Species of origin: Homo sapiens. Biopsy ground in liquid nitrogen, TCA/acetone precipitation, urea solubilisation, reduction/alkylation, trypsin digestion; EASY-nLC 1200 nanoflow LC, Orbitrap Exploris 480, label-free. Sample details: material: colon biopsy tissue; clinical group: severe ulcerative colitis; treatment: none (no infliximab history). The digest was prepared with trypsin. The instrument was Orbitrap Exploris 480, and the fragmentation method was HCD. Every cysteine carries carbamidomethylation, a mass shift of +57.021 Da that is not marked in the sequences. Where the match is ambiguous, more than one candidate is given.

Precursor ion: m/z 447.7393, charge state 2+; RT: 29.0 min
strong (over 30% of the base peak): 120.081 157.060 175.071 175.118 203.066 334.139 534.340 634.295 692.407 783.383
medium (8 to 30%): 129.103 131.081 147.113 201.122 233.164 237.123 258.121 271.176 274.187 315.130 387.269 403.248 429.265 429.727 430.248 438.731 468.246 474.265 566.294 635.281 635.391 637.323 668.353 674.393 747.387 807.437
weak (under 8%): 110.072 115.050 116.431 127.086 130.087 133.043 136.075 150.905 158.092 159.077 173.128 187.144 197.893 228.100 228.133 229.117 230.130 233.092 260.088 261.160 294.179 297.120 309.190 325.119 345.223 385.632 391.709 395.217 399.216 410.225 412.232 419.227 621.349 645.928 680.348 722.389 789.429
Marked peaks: y1 +R at 175.12, y2 +V at 274.19, y3 +L at 387.27, y4 +F at 534.34, y5 +T at 635.39, y6 +G at 692.41, y7 +D at 807.44, b2 +SD at 203.07, b3 +G at 260.09, y1-NH3 at 158.09, y5-H2O++ at 309.19, y6-H2O at 674.39, y7-H2O at 789.43, y7-H2O++ at 395.22, a2 at 175.07, precursor-H2O++ at 438.73, int. GT-CO at 131.08, int. GT at 159.08, int. FL-CO at 233.16, int. FL at 261.16, int. GTFL at 419.23, immonium F at 120.08
Potential peptides:
- SDGTFLVR [0.99]
PTMs: none
Elemental formula: C39H63N11O13
Theoretical neutral mass: 893.4607 Da
Mass error: +3.8 ppm
Bond coverage: 7 of 7
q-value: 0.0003
Taxon: Homo sapiens
Observed mass: 893.464 Da
Residues whose order the peaks leave open: none